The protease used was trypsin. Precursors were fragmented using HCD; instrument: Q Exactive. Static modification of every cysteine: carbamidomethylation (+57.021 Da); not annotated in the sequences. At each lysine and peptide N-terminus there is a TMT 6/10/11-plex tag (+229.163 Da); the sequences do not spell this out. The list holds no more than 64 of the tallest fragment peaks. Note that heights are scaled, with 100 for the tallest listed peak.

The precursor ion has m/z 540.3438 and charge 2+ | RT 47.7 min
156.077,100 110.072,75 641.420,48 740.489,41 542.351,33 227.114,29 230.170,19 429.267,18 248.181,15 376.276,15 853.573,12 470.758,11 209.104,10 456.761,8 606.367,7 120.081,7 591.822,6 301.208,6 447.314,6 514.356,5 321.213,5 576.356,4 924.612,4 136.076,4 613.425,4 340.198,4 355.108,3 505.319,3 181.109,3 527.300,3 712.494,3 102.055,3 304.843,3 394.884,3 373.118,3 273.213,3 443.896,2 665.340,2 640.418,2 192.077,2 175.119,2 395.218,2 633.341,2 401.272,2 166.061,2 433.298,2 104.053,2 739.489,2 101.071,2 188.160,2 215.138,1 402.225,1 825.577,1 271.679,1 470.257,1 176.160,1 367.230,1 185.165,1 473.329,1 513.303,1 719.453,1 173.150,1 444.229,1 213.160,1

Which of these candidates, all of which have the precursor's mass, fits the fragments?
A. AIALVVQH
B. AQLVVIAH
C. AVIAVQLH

B fits best. Matches (b and y ions) = 3 for A, 10 for B and 3 for C.

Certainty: confident, 99%
Peak annotations:
156.08: y_1
110.07: immonium H
641.42: b_4
740.49: b_5
542.35: b_3
227.11: y_2
230.17: tag ion
429.27: b_2
853.57: b_6
209.10: y_2-H2O
301.21: b_1
514.36: a_3
924.61: b_7
613.43: a_4
340.20: y_3
712.49: a_5
273.21: a_1
401.27: a_2
101.07: immonium Q
825.58: a_6
185.17: int LV-CO
213.16: int LV